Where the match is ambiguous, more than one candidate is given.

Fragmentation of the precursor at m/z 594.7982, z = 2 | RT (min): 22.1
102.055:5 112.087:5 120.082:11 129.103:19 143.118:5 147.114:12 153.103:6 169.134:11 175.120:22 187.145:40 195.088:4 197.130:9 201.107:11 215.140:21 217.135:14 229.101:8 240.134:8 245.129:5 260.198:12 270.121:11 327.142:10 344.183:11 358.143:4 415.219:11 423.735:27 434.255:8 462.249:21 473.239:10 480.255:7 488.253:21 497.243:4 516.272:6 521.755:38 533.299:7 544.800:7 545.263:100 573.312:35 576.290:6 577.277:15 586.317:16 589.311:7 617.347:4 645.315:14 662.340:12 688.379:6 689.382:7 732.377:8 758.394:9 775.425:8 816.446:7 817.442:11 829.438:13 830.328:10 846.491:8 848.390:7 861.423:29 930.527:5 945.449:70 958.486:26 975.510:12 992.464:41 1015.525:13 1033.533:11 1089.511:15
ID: VPMEDEVEIK
Match probability: 99%
Chemical formula: C51H85N11O19S; Error: +6.3 ppm; Backbone bonds with an ion: 7 of 9; Specificity: one end was not made by the enzyme; Residues the ladder does not order: E6-E8
Interpreted peaks: imm(E) (102.055) | y1-H2O (129.103) | y1 (147.114) | a2 (169.134) | b2 (197.130) | y2 (260.198) | internal PME (358.143) | y9++ (545.263) | y5 (617.347) | y6 (732.377) | y7 (861.423) | y8 (992.464) | y9 (1089.511)

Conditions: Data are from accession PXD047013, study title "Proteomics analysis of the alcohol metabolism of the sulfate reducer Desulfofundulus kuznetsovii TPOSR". The sample was obtained from Desulfofundulus sp. TPOSR. Experimental condition: strain: TPOSR (DSM 110707); genome: GCF_011393055.1; material: cells; time: mid-exponential phase. Proteolytic enzyme: trypsin. Fragment spectra were generated by HCD and measured on Orbitrap Exploris 480.